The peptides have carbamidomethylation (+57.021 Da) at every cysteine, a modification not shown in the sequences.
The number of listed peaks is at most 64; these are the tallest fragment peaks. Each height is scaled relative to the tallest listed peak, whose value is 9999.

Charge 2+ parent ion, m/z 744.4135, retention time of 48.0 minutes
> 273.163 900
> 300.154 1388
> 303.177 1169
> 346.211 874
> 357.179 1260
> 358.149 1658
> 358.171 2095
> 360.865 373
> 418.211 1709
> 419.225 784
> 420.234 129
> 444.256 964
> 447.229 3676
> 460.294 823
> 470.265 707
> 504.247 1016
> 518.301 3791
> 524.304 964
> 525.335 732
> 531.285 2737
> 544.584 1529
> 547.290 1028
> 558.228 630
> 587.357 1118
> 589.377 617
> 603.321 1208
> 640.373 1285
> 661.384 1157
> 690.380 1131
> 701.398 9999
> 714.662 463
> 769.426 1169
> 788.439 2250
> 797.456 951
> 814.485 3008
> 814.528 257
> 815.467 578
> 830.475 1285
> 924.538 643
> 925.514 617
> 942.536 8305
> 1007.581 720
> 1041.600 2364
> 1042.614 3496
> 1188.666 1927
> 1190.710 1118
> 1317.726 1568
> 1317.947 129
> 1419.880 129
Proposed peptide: VAEFVQLGLLDAGR
Assignment confidence: very strong
Modified residues: none
Error: -1.3 ppm
Matched intensity: 55%
Bonds covered: 9 of 13
Protein match: Large ribosomal subunit protein uL15/eL18 domain-containing protein (CHLRE_11g476800v5, A0A2K3D8F3)
Species: Chlamydomonas reinhardtii
Precursor neutral mass: 1486.812 Da
Stretches of unproven order: V1-A2, G8-L9, A12-R14
Ions assigned: 701.398 (y7); 942.536 (y9); 447.229 (b4); 814.485 (y8); 531.285 (y5); 1041.600 (y10); 1188.666 (y11); 418.211 (y4); 1317.726 (y12); 300.154 (b3); 357.179 (int. LDAG); 303.177 (y3); 769.426 (b7-H2O); 504.247 (int. EFVQ); 797.456 (y8-NH3); 924.538 (y9-H2O); 925.514 (y9-NH3)

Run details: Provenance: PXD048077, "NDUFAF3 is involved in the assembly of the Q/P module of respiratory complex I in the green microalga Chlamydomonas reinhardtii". The biological source of the sample is Chlamydomonas reinhardtii. Experimental condition: material: purified mitochondria; extract: immunoprecipitation eluate. For digestion, trypsin was used. The peptides were measured on Q Exactive.